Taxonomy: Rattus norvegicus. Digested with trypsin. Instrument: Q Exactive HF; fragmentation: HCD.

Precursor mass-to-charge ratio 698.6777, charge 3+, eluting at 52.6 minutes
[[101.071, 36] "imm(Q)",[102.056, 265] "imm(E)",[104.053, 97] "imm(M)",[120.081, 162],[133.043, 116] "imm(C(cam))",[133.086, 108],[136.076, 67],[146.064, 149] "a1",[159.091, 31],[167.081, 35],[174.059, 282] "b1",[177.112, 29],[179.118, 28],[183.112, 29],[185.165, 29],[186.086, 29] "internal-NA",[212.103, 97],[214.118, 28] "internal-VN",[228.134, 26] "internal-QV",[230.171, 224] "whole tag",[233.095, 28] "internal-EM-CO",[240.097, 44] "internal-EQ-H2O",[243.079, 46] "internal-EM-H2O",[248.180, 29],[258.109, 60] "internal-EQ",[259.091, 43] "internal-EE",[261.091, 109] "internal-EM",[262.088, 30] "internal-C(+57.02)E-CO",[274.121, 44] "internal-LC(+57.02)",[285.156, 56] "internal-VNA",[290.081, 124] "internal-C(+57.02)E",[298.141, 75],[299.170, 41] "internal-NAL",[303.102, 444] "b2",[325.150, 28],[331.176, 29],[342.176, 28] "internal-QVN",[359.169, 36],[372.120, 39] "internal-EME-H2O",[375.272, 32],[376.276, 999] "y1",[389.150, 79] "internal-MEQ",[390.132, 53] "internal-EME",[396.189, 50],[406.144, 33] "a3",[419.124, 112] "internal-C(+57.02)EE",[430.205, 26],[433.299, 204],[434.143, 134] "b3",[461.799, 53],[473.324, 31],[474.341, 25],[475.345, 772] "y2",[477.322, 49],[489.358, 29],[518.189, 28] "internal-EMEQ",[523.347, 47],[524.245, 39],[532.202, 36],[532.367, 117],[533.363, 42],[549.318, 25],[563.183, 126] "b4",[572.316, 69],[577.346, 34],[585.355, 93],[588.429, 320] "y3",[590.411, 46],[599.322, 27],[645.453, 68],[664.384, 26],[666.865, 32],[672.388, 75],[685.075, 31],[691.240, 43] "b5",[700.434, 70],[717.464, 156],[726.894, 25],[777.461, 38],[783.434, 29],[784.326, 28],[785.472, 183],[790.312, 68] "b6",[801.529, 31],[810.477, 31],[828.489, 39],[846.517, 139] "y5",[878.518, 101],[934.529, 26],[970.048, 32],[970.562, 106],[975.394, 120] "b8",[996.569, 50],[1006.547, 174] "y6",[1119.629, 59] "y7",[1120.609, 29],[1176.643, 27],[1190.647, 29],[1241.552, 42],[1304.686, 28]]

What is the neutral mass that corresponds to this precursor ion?
(m/z − 1.00728) × 3 = 2093.011 Da.

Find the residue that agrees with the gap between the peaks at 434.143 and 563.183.
That is a gap of 129.040, so it matches glutamate (E) (residue mass 129.043).

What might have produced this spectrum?
(+42.01)-MEMEQVNALC(+57.02)EELVK(+229.16) - secure, 99%

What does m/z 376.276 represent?
m/z 376.276 represents y1, namely the last residue (K), charge 1+.